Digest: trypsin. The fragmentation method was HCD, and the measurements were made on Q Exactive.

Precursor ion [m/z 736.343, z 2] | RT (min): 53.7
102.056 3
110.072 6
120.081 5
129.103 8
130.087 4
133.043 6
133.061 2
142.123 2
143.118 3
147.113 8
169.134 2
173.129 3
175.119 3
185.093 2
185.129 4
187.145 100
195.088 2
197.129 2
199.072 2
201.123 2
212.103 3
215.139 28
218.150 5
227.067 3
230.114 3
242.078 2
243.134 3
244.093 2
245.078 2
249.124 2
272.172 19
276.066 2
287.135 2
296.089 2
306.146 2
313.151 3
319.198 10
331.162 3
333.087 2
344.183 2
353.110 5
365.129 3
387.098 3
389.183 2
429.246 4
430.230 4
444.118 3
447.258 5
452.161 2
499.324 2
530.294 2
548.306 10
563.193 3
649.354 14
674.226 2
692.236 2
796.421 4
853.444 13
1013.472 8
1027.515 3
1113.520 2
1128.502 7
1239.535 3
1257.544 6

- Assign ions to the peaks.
  - 147.113: y1 +K
- 218.150: y2 +A
- 319.198: y3 +T
- 447.258: y4 +Q
- 548.306: y5 +T
- 649.354: y6 +T
- 796.421: y7 +F
- 853.444: y8 +G
- 1013.472: y9 +C[Carbamidomethyl]
- 1128.502: y10 +D
- 1257.544: y11 +E
- 215.139: b2 +TL
- 344.183: b3 +E
- 129.103: y1-H2O
- 130.087: y1-NH3
- 201.123: y2-NH3
- 429.246: y4-H2O
- 430.230: y4-NH3
- 530.294: y5-H2O
- 1239.535: y11-H2O
- 197.129: b2-H2O
- 187.145: a2
- 212.103: int. TQ-H2O
- 227.067: int. ED-H2O
- 230.114: int. TQ
- 243.134: int. LE
- 245.078: int. ED
- 249.124: int. FT
- 276.066: int. DC[Carbamidomethyl]
- 306.146: int. GFT
- 313.151: int. TTQ-H2O
- 331.162: int. TTQ
- 333.087: int. DC[Carbamidomethyl]G
- 365.129: int. C[Carbamidomethyl]GF
- 102.056: imm E
- 120.081: imm F
- 133.043: imm C(cam)

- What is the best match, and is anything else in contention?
  #1 TLEDC[Carbamidomethyl]GFTTQTAK | 0.99

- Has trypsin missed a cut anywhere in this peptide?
  Zero missed sites.